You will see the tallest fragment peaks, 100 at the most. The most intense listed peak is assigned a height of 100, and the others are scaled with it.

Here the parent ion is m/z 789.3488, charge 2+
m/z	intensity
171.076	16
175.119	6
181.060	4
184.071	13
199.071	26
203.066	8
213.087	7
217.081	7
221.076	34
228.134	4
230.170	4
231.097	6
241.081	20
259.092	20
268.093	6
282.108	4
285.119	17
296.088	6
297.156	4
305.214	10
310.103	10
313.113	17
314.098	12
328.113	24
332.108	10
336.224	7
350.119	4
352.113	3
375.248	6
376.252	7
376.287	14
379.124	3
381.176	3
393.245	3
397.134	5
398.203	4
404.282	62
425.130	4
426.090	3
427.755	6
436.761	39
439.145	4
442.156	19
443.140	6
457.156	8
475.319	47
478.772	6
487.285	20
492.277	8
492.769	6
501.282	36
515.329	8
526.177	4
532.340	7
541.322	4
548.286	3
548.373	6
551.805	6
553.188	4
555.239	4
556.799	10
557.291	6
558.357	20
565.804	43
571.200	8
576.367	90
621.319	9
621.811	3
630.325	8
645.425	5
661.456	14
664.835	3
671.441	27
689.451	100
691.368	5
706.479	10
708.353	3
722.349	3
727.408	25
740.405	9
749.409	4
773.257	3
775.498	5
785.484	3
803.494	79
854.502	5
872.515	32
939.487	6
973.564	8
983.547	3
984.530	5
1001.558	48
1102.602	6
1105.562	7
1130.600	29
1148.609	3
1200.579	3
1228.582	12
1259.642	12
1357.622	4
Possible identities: {"[TMTpro]-VATLNS[Phospho]EEESD": "99%"}
Mods: a TMTpro tag on the N-terminus and phosphorylation on S6 | Chemical formula: C55[13C]7H102N13[15N]2O30P | Calculated monoisotopic mass: 1576.6830 Da | Precursor error: +0.0 ppm | Intensity explained: 56% | Cleavages seen: 7 of 10 | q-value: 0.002 | Neutral mass: 1576.683 Da | Peptide ends: one end was not made by the enzyme | Order not fixed by the main ion series: S6-E8, S10-D11
Peak identities: y2 (221.076), y3 (350.119), b1 (404.282), b2 (475.319), b3 (576.367), b4 (689.451), b5 (803.494), b8 (1228.582), b9 (1357.622), y2-18 (203.066), y3-18 (332.108), b3-18 (558.357), b4-18 (671.441), b5-18 (785.484), b6-98 (872.515), b7-98 (1001.558), b8-98 (1130.600), b9-98 (1259.642), a1 (376.287), a3 (548.373), a4 (661.456), a5 (775.498), a8 (1200.579), int. ES-18 (199.071), int. ES (217.081), int. LN (228.134), int. EE-28 (231.097), int. EE-18 (241.081), int. EE (259.092), int. S[Phospho]EE (426.090), cleaved tag (305.214)

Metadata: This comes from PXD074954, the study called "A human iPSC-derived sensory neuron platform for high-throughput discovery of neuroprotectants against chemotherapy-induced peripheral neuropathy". Biological source: Homo sapiens. Sample conditions: run type: fraction series; extract: Fe-NTA phosphopeptide enrichment; fraction: 7. Digested with trypsin. Recorded with HCD fragmentation (instrument: Orbitrap Ascend).